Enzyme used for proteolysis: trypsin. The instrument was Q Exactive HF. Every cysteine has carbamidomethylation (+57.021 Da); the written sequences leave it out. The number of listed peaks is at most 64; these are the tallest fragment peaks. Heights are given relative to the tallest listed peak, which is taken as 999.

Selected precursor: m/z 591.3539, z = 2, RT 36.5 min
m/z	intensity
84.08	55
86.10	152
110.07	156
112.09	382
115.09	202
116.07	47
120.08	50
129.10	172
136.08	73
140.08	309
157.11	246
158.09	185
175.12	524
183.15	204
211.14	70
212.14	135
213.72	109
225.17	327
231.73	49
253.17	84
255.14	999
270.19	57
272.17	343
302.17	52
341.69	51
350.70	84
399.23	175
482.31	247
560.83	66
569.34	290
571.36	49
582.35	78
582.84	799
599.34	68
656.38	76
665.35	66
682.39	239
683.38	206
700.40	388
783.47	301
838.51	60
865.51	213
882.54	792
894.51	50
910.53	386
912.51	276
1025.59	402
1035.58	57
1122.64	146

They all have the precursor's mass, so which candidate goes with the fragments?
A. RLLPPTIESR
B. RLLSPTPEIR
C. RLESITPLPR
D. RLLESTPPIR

The answer is C, RLESITPLPR.

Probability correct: 99%
Explained peaks: 255.14 (y2-NH3), 582.84 (precursor-NH3^2+), 882.54 (a8), 175.12 (y1), 1025.59 (y9), 700.40 (b6), 910.53 (b8), 112.09 (imm. R-NH3), 272.17 (y2), 783.47 (y7), 912.51 (y8), 482.31 (y4), 157.11 (y1-H2O), 682.39 (b6-H2O), 183.15 (internal PL-CO), 158.09 (y1-NH3), 399.23 (b3), 86.10 (imm. L/I), 253.17 (b2-NH3), 350.70 (b6^2+), 582.35 (precursor-H2O^2+), 211.14 (internal PL), 599.34 (b5), 270.19 (b2), 302.17 (internal SIT), 341.69 (b6-H2O^2+), 894.51 (y8-H2O), 571.36 (a5)